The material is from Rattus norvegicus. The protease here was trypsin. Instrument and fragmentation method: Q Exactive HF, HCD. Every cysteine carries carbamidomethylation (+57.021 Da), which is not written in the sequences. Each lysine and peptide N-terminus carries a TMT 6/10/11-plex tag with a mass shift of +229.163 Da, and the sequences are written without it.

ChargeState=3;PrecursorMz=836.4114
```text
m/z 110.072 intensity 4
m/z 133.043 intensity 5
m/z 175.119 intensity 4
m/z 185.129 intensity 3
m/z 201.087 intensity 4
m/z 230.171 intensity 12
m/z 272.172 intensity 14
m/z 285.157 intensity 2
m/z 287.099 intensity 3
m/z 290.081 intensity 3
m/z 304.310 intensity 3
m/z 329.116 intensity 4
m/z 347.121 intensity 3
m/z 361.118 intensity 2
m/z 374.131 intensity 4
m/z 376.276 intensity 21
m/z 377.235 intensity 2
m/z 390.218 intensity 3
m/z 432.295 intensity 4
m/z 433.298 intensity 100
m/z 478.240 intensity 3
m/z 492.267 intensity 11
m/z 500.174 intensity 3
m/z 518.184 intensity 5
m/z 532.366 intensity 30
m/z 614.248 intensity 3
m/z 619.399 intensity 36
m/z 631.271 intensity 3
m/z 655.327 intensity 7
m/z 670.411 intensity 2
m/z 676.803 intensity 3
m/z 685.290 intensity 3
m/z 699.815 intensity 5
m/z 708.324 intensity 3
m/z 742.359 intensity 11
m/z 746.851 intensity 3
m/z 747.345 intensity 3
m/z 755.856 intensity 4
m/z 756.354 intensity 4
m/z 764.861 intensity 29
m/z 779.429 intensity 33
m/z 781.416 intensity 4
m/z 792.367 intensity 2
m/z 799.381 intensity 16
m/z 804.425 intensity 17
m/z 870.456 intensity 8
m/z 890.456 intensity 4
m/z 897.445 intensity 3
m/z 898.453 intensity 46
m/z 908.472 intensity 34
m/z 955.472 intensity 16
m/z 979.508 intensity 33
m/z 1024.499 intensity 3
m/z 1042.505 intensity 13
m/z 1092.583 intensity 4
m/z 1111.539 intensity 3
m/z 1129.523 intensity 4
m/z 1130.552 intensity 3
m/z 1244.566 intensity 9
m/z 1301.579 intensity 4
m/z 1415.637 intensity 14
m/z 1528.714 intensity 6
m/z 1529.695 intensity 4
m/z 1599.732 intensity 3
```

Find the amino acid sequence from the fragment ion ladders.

The precursor's neutral mass is 2506.212 Da, given m/z 836.4114 and charge 3+.

For the y series, read from the C-terminus and start from water plus a proton (19.018):
y1 376.276: +357.258 = K(+229.16)
y2 433.298: +57.022 = G
y3 532.366: +99.068 = V
y4 619.399: +87.033 = S
y5 779.429: +160.030 = C(+57.02)
y6 908.472: +129.043 = E
y7 979.508: +71.036 = A
y8 1092.583: +113.075 = L/I
Delta (MH+ - last y): 1414.64 = a stretch of undetermined residues

Reading from the N-terminal end, the b series starts at a proton (1.007):
b1 377.235: +376.228 = F with the terminal +229.16
b2 492.267: +115.032 = D
b3 655.327: +163.060 = Y
b4 742.359: +87.032 = S
b5 799.381: +57.022 = G
b6 898.453: +99.072 = V
b7 955.472: +57.019 = G
b8 1042.505: +87.033 = S
b10 1244.566: +202.061 = a gap that could be A + M, or D + S
b11 1301.579: +57.013 = G
b12 1415.637: +114.058 = N
b13 1528.714: +113.077 = L/I

These singly charged ions give only part of the sequence: FDYSGVGS[202.061]GNLAECSVGK. Any L could be I.

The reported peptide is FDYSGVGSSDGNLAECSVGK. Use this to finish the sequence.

202.061 Da is SD, whose residues add up to 202.059.
Calculated mass 2506.205 Da; observed 2506.212 Da.

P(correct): 0.99
Peak assignments: imm(C(cam)) = 133.043; int(LA) = 185.129; int(AE) = 201.087; tag ion = 230.171; int(GNL) = 285.157; int(DGN) = 287.099; int(EC) = 290.081; int(GSSD) = 347.121; int(AEC) = 361.118; int(SDGN) = 374.131; y1 = 376.276; b1 = 377.235; y5++ = 390.218; y2 = 433.298; b2 = 492.267; y3 = 532.366; y4 = 619.399; b3 = 655.327; b4 = 742.359; y5 = 779.429; b5 = 799.381; a6 = 870.456; y6-H2O = 890.456; b6 = 898.453; y6 = 908.472; b7 = 955.472; y7 = 979.508; b8-H2O = 1024.499; b8 = 1042.505; y8 = 1092.583; b10 = 1244.566; b11 = 1301.579; b12 = 1415.637; b13 = 1528.714